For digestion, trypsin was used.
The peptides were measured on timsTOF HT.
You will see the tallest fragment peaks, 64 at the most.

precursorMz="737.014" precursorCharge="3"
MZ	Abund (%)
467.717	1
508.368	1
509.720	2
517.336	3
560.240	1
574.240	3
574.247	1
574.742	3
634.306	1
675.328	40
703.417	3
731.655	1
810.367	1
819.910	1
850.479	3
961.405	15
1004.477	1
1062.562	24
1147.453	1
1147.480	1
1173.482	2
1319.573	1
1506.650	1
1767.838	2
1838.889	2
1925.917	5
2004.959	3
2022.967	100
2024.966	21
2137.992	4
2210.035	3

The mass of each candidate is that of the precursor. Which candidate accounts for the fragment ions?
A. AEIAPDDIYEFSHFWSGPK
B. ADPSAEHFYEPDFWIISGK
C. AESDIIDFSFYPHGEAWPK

ADPSAEHFYEPDFWIISGK, labeled B. Series b and y, matched ions: 1 for A, 13 for B and 1 for C.

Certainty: high
Matched peaks:
b_9(2+)	509.720
y_5	517.336
b_10(2+)	574.240
b_10(2+) iso1	574.742
y_6	703.417
y_13(2+)	819.910
y_7	850.479
y_9	1062.562
b_10	1147.480
y_14	1767.838
y_15	1838.889
y_16	1925.917
y_17-18	2004.959
y_17	2022.967
y_18	2137.992